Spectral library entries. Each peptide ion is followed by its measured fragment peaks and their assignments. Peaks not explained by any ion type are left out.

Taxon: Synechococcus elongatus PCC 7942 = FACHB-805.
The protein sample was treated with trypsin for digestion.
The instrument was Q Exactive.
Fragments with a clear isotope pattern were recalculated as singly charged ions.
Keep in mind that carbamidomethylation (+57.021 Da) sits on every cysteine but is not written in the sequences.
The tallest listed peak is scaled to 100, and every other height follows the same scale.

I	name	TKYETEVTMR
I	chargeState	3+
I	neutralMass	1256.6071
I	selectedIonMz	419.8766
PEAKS
    112.09   4 R-NH3 immonium
    136.08   55 Y immonium
    158.09   17 y1-NH3
    175.12   68 y1
    203.10   5 int ET-CO
    212.14   6 b2-H2O
    213.09   6 int ET-H2O
    230.15   18 b2
    231.10   9 int ET
    265.12   17 int YE-CO
    289.13   14 y2-NH3
    293.11   16 int YE
    306.16   25 y2
    375.21   6 b3-H2O
    488.27   4 y4-H2O
    489.25   5 y4-NH3
    504.25   7 b4-H2O
    506.28   100 y4
    522.25   8 b4
    605.29   10 b5-H2O
    617.31   16 y5-H2O
    623.30   5 b5
    635.32   15 y5
    734.33   5 b6-H2O
    736.37   4 y6
    752.35   6 b6
Match confidence: firm, 98%

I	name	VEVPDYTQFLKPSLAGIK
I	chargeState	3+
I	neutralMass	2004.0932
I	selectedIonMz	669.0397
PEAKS
    120.08   6 F immonium
    129.10   11 y1-H2O
    130.09   5 y1-NH3
    136.08   11 Y immonium
    143.12   10 int GI-CO
    147.11   8 y1
    169.13   3 int VP-CO
    171.11   2 int GI
    185.09   6 int PS
    197.13   2 int VP
    201.12   57 a2
    213.09   17 int PD
    229.12   100 b2
    265.12   2 int YT
    317.22   4 y3
    328.19   4 b3
    376.15   9 int PDY
    388.26   3 y4
    477.20   5 int PDYT
    490.27   3 int TQFL
    605.25   5 int PDYTQ
    667.41   3 y7-H2O
    685.42   33 y7
    752.32   5 int PDYTQF
    813.52   10 y8
    926.61   4 y9
    1073.67   8 y10
    1201.73   3 y11
    1302.77   4 y12
    1677.91   10 y15
Match confidence: firm, 99%

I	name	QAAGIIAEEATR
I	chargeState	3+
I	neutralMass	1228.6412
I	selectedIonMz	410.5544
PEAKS
    112.09   10 R-NH3 immonium
    155.08   21 int AT-H2O
    158.09   25 y1-NH3
    172.11   10 a2
    173.09   30 int AT
    175.12   70 y1
    182.09   9 b2-H2O
    183.08   7 b2-NH3
    200.10   20 b2
    201.09   31 int AE
    242.15   12 int AGI
    254.11   17 b3-NH3
    259.14   17 y2-NH3
    271.14   9 b3
    276.17   26 y2
    310.15   30 b4-H2O
    311.13   25 b4-NH3
    313.19   28 int AAGI
    328.16   34 b4
    330.18   7 y3-NH3
    347.20   77 y3
    413.25   26 a5
    423.24   25 b5-H2O
    424.22   21 b5-NH3
    441.24   49 b5
    458.24   17 y4-H2O
    476.25   100 y4
    587.28   20 y5-H2O
    605.29   72 y5
    676.32   86 y6
Match confidence: firm, 99%